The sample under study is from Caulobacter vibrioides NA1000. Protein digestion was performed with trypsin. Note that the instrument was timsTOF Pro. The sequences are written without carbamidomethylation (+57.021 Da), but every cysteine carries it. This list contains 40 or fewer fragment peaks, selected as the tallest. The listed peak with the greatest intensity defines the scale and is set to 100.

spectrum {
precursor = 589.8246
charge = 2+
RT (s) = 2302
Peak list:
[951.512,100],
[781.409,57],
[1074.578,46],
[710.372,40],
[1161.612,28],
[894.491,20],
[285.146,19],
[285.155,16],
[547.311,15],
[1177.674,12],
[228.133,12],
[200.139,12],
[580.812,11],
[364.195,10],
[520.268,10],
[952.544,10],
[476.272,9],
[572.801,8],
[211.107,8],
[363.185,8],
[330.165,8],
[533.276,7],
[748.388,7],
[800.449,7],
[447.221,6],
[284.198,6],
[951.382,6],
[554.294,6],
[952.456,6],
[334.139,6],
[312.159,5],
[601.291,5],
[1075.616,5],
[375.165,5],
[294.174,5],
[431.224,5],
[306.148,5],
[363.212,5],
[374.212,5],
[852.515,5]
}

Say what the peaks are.
951.51: y9 | 781.41: y7 | 710.37: y6 | 894.49: y8 | 285.16: b3 | 547.31: y5 | 228.13: b2 | 200.14: a2 | 580.81: p-H2O^2 | 476.27: y4 | 211.11: b2-NH3 | 363.19: y3 | 330.17: internal-LTD | 284.20: internal-LGL

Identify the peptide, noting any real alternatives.
NLGLAYALTDK
Estimated probability: 0.99
Other possibilities: -

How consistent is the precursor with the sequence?
The calculated m/z comes out at 589.8244, for an error of +0.3 ppm.

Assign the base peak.
Ion: y9. m/z: 951.512. Corresponds to the last 9 residues (GLAYALTDK), charge 1+.

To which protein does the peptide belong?
Porin (CCNA_02741, A0A0H3CBE4), residues 189 to 199.